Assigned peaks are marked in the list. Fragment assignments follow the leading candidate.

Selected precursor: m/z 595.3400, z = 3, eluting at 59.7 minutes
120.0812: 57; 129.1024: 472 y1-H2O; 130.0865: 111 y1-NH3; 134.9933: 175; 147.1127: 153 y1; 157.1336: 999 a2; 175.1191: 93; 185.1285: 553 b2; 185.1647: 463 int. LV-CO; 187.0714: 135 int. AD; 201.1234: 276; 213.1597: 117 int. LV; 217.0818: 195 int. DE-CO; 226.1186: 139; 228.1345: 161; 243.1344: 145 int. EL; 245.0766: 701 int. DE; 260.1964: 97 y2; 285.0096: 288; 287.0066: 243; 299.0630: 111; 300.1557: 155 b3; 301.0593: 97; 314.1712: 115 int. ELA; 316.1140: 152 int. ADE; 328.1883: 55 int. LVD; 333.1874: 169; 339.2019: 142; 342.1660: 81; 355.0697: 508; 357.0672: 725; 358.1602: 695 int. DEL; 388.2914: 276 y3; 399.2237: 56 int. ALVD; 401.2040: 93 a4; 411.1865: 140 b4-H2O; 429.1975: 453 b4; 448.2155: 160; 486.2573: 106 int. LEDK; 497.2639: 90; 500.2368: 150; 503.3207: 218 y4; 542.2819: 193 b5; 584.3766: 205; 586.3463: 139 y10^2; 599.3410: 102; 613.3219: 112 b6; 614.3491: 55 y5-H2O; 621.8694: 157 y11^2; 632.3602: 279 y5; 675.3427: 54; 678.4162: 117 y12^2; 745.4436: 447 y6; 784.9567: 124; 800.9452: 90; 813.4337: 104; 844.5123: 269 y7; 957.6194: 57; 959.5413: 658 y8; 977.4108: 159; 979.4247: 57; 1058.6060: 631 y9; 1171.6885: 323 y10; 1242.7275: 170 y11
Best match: LADELALVDVLEDKLK, toss-up / LADELALVDVIEDKLK, toss-up
Leucine and isoleucine cannot be told apart here.
Measured neutral mass: 1782.998 Da

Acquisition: This sample is of Homo sapiens origin. Tandem mass spectra were obtained by HCD.